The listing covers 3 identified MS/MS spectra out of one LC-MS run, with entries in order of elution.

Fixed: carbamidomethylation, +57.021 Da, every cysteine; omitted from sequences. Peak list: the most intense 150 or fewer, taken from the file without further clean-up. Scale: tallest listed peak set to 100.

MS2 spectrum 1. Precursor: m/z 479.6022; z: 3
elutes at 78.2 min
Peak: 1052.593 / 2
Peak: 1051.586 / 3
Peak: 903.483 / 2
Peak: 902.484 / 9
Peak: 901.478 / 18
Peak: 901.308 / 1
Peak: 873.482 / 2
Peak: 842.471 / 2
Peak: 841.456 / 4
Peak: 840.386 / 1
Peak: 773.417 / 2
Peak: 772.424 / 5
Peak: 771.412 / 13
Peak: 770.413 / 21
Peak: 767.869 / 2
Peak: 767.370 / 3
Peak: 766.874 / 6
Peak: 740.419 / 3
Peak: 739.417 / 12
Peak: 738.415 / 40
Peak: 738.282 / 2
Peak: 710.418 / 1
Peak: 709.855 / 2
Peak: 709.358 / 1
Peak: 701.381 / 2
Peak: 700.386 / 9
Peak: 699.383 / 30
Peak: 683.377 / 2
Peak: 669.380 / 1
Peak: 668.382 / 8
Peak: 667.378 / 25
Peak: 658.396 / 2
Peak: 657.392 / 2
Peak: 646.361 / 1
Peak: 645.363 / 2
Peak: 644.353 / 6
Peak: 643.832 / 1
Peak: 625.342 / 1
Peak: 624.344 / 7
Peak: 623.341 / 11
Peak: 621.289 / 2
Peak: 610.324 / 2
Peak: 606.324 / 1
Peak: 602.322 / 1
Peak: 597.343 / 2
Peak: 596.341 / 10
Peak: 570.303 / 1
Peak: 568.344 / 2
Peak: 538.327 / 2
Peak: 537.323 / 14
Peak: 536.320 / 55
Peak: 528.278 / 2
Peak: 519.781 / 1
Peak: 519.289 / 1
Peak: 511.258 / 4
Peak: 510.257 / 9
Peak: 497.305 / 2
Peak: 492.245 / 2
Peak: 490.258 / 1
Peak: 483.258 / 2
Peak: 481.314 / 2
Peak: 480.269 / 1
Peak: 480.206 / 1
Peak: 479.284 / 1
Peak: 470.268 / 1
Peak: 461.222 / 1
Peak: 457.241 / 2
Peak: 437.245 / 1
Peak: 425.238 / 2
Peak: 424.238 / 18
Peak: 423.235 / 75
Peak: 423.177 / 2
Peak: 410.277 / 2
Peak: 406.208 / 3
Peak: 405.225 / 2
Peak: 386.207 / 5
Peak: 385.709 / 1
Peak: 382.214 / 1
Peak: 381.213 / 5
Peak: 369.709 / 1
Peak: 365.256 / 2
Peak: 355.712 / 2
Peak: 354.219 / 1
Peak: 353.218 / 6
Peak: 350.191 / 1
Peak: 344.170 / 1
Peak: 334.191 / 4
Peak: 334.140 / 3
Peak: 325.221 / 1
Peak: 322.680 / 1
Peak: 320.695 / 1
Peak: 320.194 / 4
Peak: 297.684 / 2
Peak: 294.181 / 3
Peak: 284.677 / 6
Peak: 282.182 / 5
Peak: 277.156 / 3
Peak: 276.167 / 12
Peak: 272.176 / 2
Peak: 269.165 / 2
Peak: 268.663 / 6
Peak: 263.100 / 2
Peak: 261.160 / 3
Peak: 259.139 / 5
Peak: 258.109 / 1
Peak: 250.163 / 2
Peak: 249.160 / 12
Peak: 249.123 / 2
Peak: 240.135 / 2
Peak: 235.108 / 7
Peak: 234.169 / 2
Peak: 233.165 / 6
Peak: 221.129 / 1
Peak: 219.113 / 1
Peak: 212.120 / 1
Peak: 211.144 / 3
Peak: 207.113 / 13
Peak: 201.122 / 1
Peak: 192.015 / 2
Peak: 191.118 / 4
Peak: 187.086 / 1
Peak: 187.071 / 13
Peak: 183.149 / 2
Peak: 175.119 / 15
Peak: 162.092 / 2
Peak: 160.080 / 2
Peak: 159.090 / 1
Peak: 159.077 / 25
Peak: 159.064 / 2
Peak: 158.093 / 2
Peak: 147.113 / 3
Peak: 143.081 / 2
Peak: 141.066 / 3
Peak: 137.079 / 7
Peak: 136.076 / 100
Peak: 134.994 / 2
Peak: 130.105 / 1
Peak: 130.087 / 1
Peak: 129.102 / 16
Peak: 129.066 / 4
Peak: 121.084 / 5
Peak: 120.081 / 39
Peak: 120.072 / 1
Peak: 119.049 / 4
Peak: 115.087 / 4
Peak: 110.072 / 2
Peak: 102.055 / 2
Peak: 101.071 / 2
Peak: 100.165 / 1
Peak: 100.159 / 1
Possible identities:
- AGEKPLAAYIFTR (high)
Protein: Alh-4 (WBGene00099110, A0A2A6BZH6)
Location: 398-410
Measured neutral mass: 1435.785 Da
Explained peaks: 101.071 -> a2, 102.055 -> immonium E, 115.087 -> internal AA-CO, 120.081 -> immonium F, 121.084 -> immonium F isotope, 129.066 -> b2, 136.076 -> immonium Y, 137.079 -> immonium Y isotope, 143.081 -> internal AA, 158.093 -> y1-NH3, 159.077 -> internal GE-CO, 160.080 -> internal GE-CO isotope, 175.119 -> y1, 183.149 -> internal PL-CO, 187.071 -> internal GE, 207.113 -> internal AY-CO, 211.144 -> internal PL, 212.120 -> y3++, 221.129 -> internal FT-CO, 233.165 -> internal IF-CO, 235.108 -> internal AY, 249.123 -> internal FT, 249.160 -> internal YI-CO, 250.163 -> internal YI-CO isotope, 258.109 -> b3, 259.139 -> y2-NH3, 261.160 -> internal IF, 268.663 -> y4++, 269.165 -> y4++ isotope, 276.167 -> y2, 277.156 -> internal YI, 282.182 -> internal PLA, 334.191 -> b7++, 350.191 -> y5++, 353.218 -> internal PLAA, 354.219 -> internal PLAA isotope, 369.709 -> b8++, 385.709 -> y6++, 386.207 -> b4, 405.225 -> y3-H2O, 406.208 -> y3-NH3, 410.277 -> internal KPLA, 423.235 -> y3, 424.238 -> y3 isotope, 425.238 -> y3 2nd isotope, 483.258 -> b5, 519.289 -> y4-NH3, 536.320 -> y4, 537.323 -> y4 isotope, 538.327 -> y4 2nd isotope, 568.344 -> a6, 596.341 -> b6, 597.343 -> b6 isotope, 667.378 -> b7, 668.382 -> b7 isotope, 669.380 -> b7 2nd isotope, 683.377 -> y12++, 699.383 -> y5, 700.386 -> y5 isotope, 710.418 -> a8, 738.415 -> b8, 739.417 -> b8 isotope, 740.419 -> b8 2nd isotope, 770.413 -> y6, 771.412 -> y6 isotope, 841.456 -> y7, 873.482 -> a9, 901.478 -> b9, 902.484 -> b9 isotope, 903.483 -> b9 2nd isotope, 1051.586 -> y9, 1052.593 -> y9 isotope

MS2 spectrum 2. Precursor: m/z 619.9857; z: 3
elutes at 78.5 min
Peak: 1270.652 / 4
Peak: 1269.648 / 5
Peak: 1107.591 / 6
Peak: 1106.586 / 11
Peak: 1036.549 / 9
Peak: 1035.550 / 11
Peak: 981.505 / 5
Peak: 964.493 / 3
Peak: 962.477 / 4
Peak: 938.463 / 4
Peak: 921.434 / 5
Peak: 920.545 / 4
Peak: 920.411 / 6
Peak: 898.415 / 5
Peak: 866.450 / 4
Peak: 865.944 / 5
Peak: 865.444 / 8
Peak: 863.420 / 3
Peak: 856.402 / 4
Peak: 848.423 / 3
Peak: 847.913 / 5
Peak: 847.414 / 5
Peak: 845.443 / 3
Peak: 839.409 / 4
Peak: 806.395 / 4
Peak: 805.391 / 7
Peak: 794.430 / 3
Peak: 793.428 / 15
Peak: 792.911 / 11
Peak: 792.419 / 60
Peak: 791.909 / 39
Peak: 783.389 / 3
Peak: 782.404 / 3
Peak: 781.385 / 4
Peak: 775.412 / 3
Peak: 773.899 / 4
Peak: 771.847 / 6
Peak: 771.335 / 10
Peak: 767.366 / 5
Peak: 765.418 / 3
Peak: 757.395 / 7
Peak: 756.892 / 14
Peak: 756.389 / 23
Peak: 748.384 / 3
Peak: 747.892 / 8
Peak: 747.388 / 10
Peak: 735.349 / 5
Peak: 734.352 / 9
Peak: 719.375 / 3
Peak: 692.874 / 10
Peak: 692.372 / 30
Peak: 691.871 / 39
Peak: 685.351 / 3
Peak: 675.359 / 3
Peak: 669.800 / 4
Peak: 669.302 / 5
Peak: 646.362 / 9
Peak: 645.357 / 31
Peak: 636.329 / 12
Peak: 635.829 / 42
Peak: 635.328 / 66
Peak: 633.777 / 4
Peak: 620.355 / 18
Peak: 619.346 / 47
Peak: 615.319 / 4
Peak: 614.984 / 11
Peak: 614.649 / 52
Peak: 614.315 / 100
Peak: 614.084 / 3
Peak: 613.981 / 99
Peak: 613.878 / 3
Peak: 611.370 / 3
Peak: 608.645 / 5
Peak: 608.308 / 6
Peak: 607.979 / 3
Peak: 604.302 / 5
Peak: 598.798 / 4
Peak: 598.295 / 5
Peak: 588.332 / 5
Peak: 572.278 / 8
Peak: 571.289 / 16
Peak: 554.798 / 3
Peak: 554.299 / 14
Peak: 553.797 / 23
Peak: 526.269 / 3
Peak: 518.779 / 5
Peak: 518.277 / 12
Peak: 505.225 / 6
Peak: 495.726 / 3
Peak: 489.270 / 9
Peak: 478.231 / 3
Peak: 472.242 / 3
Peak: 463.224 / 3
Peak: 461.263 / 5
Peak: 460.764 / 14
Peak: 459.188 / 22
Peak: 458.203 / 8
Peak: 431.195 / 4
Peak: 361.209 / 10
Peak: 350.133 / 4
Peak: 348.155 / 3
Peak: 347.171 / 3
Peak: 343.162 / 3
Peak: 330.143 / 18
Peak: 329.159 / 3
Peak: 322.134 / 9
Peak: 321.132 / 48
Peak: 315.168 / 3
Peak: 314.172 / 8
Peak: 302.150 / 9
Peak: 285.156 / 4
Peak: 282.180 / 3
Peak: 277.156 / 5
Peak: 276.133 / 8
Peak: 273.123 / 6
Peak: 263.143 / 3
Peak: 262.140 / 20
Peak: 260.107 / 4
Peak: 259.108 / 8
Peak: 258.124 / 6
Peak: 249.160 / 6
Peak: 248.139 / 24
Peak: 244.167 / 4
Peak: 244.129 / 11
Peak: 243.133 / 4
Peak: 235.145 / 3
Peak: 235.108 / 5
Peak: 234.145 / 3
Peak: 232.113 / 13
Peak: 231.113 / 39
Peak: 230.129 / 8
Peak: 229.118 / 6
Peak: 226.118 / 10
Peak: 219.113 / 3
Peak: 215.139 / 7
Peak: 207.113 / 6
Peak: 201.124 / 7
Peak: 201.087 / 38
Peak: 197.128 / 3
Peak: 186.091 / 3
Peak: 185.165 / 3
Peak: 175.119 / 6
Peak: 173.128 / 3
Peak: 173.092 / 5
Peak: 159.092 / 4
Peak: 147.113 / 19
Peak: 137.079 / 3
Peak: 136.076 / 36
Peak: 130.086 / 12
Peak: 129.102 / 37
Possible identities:
- QFAEIYADKFGVQVDK (high)
Protein: Pyruvate kinase (WBGene00108891, A0A2A6BV53)
Location: 238-253
Measured neutral mass: 1856.935 Da
Explained peaks: 129.102 -> y1-H2O, 130.086 -> y1-NH3, 136.076 -> immonium Y, 137.079 -> immonium Y isotope, 147.113 -> y1, 173.092 -> internal AE-CO, 201.087 -> internal AE, 207.113 -> internal YA-CO, 215.139 -> internal EI-CO, 219.113 -> internal FA, 235.108 -> internal YA, 243.133 -> internal EI, 244.129 -> y2-H2O, 248.139 -> a2, 249.160 -> internal IY-CO, 258.124 -> b2-H2O, 259.108 -> b2-NH3, 262.140 -> y2, 263.143 -> y2 isotope, 276.133 -> b2, 277.156 -> internal IY, 285.156 -> internal GVQ, 314.172 -> internal AEI, 315.168 -> internal ADK, 329.159 -> b3-H2O, 330.143 -> b3-NH3, 343.162 -> internal QVD, 347.171 -> b3, 348.155 -> internal FAE, 350.133 -> internal YAD, 361.209 -> y3, 458.203 -> b4-H2O, 459.188 -> b4-NH3, 460.764 -> y8++, 461.263 -> y8++ isotope, 472.242 -> y4-NH3, 478.231 -> internal YADK, 489.270 -> y4, 518.277 -> y9++, 518.779 -> y9++ isotope, 553.797 -> y10++, 554.299 -> y10++ isotope, 554.798 -> y10++ 2nd isotope, 571.289 -> b5-H2O, 572.278 -> b5-NH3, 588.332 -> y5, 598.295 -> b10-H2O++, 598.798 -> b10-H2O++ isotope, 613.981 -> p-H2O+++, 614.315 -> p-H2O+++ isotope, 614.649 -> p-H2O+++ 2nd isotope, 614.984 -> p-H2O+++ 3rd isotope, 635.328 -> y11++, 635.829 -> y11++ isotope, 636.329 -> y11++ 2nd isotope, 645.357 -> y6, 646.362 -> y6 isotope, 685.351 -> b12++, 691.871 -> y12++, 692.372 -> y12++ isotope, 692.874 -> y12++ 2nd isotope, 734.352 -> b6-H2O, 735.349 -> b6-H2O isotope, 747.388 -> y13-H2O++, 747.892 -> y13-H2O++ isotope, 756.389 -> y13++, 756.892 -> y13++ isotope, 757.395 -> y13++ 2nd isotope, 783.389 -> y14-NH3++, 791.909 -> y14++, 792.419 -> y7, 793.428 -> y7 isotope, 794.430 -> y7 2nd isotope, 805.391 -> b7-H2O, 806.395 -> b7-H2O isotope, 847.414 -> b15-H2O++, 847.913 -> b15-H2O++ isotope, 848.423 -> b15-H2O++ 2nd isotope, 865.444 -> y15++, 865.944 -> y15++ isotope, 866.450 -> y15++ 2nd isotope, 920.411 -> b8-H2O, 1035.550 -> y9, 1036.549 -> y9 isotope, 1106.586 -> y10, 1107.591 -> y10 isotope, 1269.648 -> y11, 1270.652 -> y11 isotope

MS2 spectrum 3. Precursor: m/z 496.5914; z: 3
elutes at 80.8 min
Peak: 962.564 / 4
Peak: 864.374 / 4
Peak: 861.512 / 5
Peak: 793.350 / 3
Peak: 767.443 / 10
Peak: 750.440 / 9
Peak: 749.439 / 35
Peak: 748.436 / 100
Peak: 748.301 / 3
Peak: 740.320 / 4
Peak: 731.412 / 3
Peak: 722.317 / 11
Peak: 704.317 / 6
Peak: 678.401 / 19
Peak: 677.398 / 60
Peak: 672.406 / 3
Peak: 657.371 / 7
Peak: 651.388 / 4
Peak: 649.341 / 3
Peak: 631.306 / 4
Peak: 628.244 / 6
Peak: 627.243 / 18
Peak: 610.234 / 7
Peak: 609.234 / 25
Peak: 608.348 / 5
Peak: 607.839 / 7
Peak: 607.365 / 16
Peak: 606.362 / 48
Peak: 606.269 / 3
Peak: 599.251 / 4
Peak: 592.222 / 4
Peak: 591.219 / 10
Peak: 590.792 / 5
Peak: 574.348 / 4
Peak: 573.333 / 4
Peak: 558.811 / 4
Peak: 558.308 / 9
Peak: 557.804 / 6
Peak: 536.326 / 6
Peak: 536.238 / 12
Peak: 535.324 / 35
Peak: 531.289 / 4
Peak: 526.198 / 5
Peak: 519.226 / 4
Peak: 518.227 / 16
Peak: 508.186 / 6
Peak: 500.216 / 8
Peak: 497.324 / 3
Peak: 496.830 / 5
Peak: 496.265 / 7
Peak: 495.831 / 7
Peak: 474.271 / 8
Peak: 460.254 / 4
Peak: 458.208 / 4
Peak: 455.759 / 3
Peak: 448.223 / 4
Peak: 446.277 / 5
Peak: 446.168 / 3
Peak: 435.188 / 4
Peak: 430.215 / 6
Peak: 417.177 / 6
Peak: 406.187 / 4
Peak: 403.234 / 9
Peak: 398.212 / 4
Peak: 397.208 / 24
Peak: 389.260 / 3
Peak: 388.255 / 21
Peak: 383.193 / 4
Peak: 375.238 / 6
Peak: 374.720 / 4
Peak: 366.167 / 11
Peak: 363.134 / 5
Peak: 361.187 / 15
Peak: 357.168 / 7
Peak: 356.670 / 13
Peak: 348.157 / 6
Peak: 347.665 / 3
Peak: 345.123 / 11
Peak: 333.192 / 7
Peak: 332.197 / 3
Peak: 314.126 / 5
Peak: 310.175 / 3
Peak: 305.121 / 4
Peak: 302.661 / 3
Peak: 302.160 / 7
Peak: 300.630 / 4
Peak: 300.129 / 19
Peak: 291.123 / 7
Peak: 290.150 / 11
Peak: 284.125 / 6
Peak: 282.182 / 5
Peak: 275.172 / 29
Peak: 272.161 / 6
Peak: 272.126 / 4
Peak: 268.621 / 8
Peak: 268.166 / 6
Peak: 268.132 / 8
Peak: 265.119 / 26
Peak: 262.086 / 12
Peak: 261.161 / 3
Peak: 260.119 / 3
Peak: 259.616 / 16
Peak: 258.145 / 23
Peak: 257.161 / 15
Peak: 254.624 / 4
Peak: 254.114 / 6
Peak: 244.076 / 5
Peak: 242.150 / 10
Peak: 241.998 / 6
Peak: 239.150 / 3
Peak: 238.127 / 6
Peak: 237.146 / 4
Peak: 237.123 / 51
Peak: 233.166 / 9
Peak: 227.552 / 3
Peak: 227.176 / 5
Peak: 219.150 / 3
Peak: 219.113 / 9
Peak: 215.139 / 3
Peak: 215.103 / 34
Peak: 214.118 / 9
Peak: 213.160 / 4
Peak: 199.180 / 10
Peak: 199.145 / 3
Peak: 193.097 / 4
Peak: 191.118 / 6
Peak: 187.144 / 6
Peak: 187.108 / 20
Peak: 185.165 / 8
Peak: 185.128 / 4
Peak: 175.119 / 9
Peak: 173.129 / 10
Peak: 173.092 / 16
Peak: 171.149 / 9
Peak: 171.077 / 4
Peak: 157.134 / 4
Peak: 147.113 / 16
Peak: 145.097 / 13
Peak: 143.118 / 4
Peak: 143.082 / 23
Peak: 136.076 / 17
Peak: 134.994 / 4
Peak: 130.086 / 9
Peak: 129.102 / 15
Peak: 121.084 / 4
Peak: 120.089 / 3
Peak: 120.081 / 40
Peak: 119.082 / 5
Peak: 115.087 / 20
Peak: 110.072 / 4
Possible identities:
- TYTCTIAAAFIQK (high)
Protein: Lam-1 (WBGene00098403, A0A2A6CB13)
Location: 697-709
Measured neutral mass: 1486.752 Da
Explained peaks: 115.087 -> internal AA-CO, 120.081 -> immonium F, 121.084 -> immonium F isotope, 129.102 -> y1-H2O, 130.086 -> y1-NH3, 136.076 -> immonium Y, 143.082 -> internal AA, 147.113 -> y1, 157.134 -> internal IA-CO, 185.128 -> internal IA, 187.144 -> internal TI-CO, 191.118 -> internal AF-CO, 214.118 -> internal AAA, 215.139 -> internal TI, 219.113 -> internal AF, 233.166 -> internal FI-CO, 237.123 -> a2, 238.127 -> a2 isotope, 242.150 -> internal IQ, 244.076 -> internal TC-H2O, 257.161 -> y2-H2O, 258.145 -> y2-NH3, 261.161 -> internal FI, 262.086 -> internal TC, 265.119 -> b2, 268.166 -> y4++, 275.172 -> y2, 290.150 -> internal AAF, 332.197 -> internal AFI, 345.123 -> internal TCT-H2O, 348.157 -> b3-H2O, 361.187 -> internal AAAF, 363.134 -> internal TCT, 366.167 -> b3, 374.720 -> y7++, 388.255 -> y3, 389.260 -> y3 isotope, 403.234 -> internal AAFI, 460.254 -> internal AFIQ, 508.186 -> b4-H2O, 526.198 -> b4, 535.324 -> y4, 536.326 -> y4 isotope, 599.251 -> a5, 606.362 -> y5, 607.365 -> y5 isotope, 609.234 -> b5-H2O, 610.234 -> b5-H2O isotope, 627.243 -> b5, 628.244 -> b5 isotope, 677.398 -> y6, 678.401 -> y6 isotope, 722.317 -> b6-H2O, 731.412 -> y7-NH3, 748.436 -> y7, 749.439 -> y7 isotope, 750.440 -> y7 2nd isotope, 793.350 -> b7-H2O, 861.512 -> y8, 962.564 -> y9

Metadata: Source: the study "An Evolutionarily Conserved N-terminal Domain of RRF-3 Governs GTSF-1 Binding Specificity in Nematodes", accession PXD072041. The study's record names Caenorhabditis briggsae and Pristionchus pacificus. The sample: material: whole animals (gravid adults); genotype: wild type; treatment: IgG control (rabbit IgG); time: adult; extract: immunoprecipitation. Digested with trypsin. Measured on Q Exactive Plus (HCD).